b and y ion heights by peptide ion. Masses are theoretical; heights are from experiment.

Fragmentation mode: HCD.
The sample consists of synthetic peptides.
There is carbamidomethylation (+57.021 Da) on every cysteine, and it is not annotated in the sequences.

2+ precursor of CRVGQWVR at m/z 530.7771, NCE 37
1) '175.119','100' [y_1]
2) '744.415','82' [y_6]
3) '645.347','78' [y_5]
4) '601.287','62' [b_5]
5) '787.367','57' [b_6]
6) '886.435','22' [b_7]
7) '317.139','17' [b_2]
8) '460.267','15' [y_3]
9) '274.187','11' [y_2]
10) '588.325','8' [y_4]
11) '473.229','8' [b_4]
12) '394.187','6' [b_6^2]
13) '450.762','5' [y_7^2]
14) '416.207','4' [b_3]
15) '301.147','3' [b_5^2]
16) '443.721','1' [b_7^2]

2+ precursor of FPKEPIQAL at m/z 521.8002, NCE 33
1) '203.139','100' [y_2]
2) '132.102','89' [y_1]
3) '712.403','84' [b_6]
4) '502.266','56' [b_4]
5) '840.461','51' [b_7]
6) '420.734','31' [b_7^2]
7) '599.319','26' [b_5]
8) '448.266','22' [y_8^2]
9) '895.525','21' [y_8]
10) '300.163','20' [b_5^2]
11) '911.499','19' [b_8]
12) '245.128','18' [b_2]
13) '798.472','16' [y_7]
14) '373.223','16' [b_3]
15) '541.334','15' [y_5]
16) '456.253','15' [b_8^2]
17) '331.198','13' [y_3]
18) '356.705','6' [b_6^2]
19) '670.377','5' [y_6]
20) '251.637','1' [b_4^2]

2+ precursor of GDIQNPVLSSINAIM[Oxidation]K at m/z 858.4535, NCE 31
1) '1188.666','100' [y_11]
2) '879.460','53' [y_8]
3) '992.544','38' [y_9]
4) '294.148','29' [y_2]
5) '592.312','25' [y_5]
6) '286.140','23' [b_3]
7) '792.428','22' [y_7]
8) '528.241','21' [b_5]
9) '1302.709','21' [y_12]
10) '407.232','14' [y_3]
11) '1091.613','11' [y_10]
12) '414.198','11' [b_4]
13) '594.836','11' [y_11^2]
14) '705.396','10' [y_6]
15) '478.269','9' [y_4]
16) '837.446','6' [b_8]
17) '724.362','5' [b_7]
18) '147.113','4' [y_1]
19) '625.294','2' [b_6]
20) '924.479','2' [b_9]
21) '173.056','1' [b_2]

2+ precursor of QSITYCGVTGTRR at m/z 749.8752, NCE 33
1) '175.119','100' [y_1]
2) '216.098','43' [b_2]
3) '1324.631','29' [b_12]
4) '685.846','28' [y_12^2]
5) '746.427','23' [y_7]
6) '329.182','23' [b_3]
7) '1170.568','22' [y_10]
8) '906.457','22' [y_8]
9) '430.230','21' [b_4]
10) '1067.483','14' [b_10]
11) '1069.521','14' [y_9]

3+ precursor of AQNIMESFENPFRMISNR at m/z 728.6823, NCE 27
1) '879.409','100' [y_14^2]
2) '992.972','82' [y_16^2]
3) '813.888','35' [y_13^2]
4) '200.103','29' [b_2]
5) '935.951','26' [y_15^2]
6) '749.367','23' [y_12^2]
7) '314.146','19' [b_3]
8) '427.230','12' [b_4]
9) '705.851','8' [y_11^2]
10) '175.119','6' [y_1]
11) '567.795','6' [y_9^2]
12) '632.317','4' [y_10^2]
13) '489.278','3' [y_4]
14) '558.270','3' [b_5]
15) '510.774','1' [y_8^2]

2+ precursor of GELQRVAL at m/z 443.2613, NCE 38
1) '586.367','100' [y_5]
2) '699.451','85' [y_6]
3) '187.071','46' [b_2]
4) '584.315','44' [b_5]
5) '458.309','38' [y_4]
6) '132.102','37' [y_1]
7) '203.139','16' [y_2]
8) '683.383','9' [b_6]
9) '754.421','5' [b_7]
10) '300.155','5' [b_3]
11) '428.214','2' [b_4]
12) '292.661','2' [b_5^2]
13) '350.229','1' [y_6^2]
14) '293.687','1' [y_5^2]

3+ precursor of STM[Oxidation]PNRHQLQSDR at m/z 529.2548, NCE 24
1) '625.821','100' [y_10^2]
2) '699.339','32' [y_11^2]
3) '484.722','14' [b_8^2]
4) '706.323','11' [b_12^2]
5) '541.264','8' [b_9^2]
6) '618.321','8' [y_5]
7) '175.119','7' [y_1]
8) '505.237','7' [y_4]
9) '189.087','7' [b_2]
10) '840.378','5' [b_7]
11) '420.693','3' [b_7^2]
12) '336.122','3' [b_3]
13) '746.379','3' [y_6]
14) '377.178','2' [y_3]
15) '605.293','2' [b_10^2]
16) '520.273','1' [y_8^2]
17) '577.295','1' [y_9^2]

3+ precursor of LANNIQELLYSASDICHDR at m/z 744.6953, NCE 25
1) '853.894','100' [y_14^2]
2) '1024.479','57' [y_17^2]
3) '910.436','35' [y_15^2]
4) '789.865','31' [y_13^2]
5) '967.457','28' [y_16^2]
6) '1059.997','23' [y_18^2]
7) '185.128','23' [b_2]
8) '526.298','19' [b_5]
9) '413.214','19' [b_4]
10) '612.259','17' [y_10^2]
11) '725.343','17' [y_12^2]
12) '1223.511','17' [y_10]
13) '973.416','13' [y_8]
14) '902.378','13' [y_7]
15) '668.801','12' [y_11^2]
16) '587.235','10' [y_4]
17) '299.171','9' [b_3]
18) '530.727','8' [y_9^2]
19) '700.320','8' [y_5]
20) '1336.595','7' [y_11]
21) '896.484','5' [b_8]
22) '815.346','5' [y_6]
23) '175.119','4' [y_1]
24) '290.146','4' [y_2]
25) '783.400','4' [b_7]
26) '1009.568','4' [b_9]
27) '487.211','2' [y_8^2]
28) '451.693','1' [y_7^2]
29) '1172.631','1' [b_10]
30) '294.121','1' [y_4^2]
31) '427.205','1' [y_3]
32) '350.663','1' [y_5^2]
33) '408.177','1' [y_6^2]

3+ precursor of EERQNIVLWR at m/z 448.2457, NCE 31
1) '474.282','100' [y_3]
2) '573.351','92' [y_4]
3) '657.295','57' [b_5]
4) '361.198','24' [y_2]
5) '175.119','24' [y_1]
6) '770.379','15' [b_6]
7) '543.252','5' [b_4]
8) '329.151','5' [b_5^2]
9) '542.822','4' [y_8^2]
10) '686.435','4' [y_5]
11) '607.344','3' [y_9^2]
12) '415.194','3' [b_3]
13) '237.645','2' [y_3^2]
14) '869.448','2' [b_7]
15) '385.693','1' [b_6^2]
16) '800.478','1' [y_6]